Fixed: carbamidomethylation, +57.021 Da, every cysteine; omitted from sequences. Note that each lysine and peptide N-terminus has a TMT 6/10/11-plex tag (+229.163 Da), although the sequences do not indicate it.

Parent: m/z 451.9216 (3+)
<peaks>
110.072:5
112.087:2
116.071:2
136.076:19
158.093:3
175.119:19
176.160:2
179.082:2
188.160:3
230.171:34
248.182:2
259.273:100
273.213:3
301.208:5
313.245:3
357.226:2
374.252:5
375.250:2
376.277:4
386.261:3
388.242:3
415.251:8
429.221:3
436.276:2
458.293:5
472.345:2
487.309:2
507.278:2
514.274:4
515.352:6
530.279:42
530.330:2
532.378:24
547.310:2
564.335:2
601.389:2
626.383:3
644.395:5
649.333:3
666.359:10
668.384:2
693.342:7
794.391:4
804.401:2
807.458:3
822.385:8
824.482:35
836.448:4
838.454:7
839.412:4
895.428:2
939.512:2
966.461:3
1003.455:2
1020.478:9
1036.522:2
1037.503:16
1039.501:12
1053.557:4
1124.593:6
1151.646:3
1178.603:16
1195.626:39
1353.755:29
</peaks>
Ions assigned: 175.12 [y1 +R], 532.38 [y2 +K], 824.48 [y4 +YE], 939.51 [y5 +D], 1053.56 [y6 +N], 301.21 [b1 +A], 415.25 [b2 +N], 530.28 [b3 +D], 693.34 [b4 +Y], 822.39 [b5 +E], 158.09 [y1-NH3], 515.35 [y2-NH3], 644.40 [y3-NH3], 807.46 [y4-NH3], 1036.52 [y6-NH3], 273.21 [a1], 794.39 [a5], 1353.76 [p], 112.09 [imm(R-NH3)], 136.08 [imm(Y)], 230.17 [tag ion]
Matches: {"ANDYEKR": "99%"}
Elemental formula: C53[13C]8H98N14[15N]2O18; Calculated monoisotopic mass: 1352.7454 Da; Precursor mass error: -1.8 ppm; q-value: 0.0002; Source protein: Uncharacterized protein YqfX (yqfX, P54481); Position in protein: 4-10

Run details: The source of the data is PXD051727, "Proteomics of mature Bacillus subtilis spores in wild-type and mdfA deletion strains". The sample was obtained from Bacillus subtilis PY79. Proteolysis: trypsin. Acquisition was done on Orbitrap Fusion.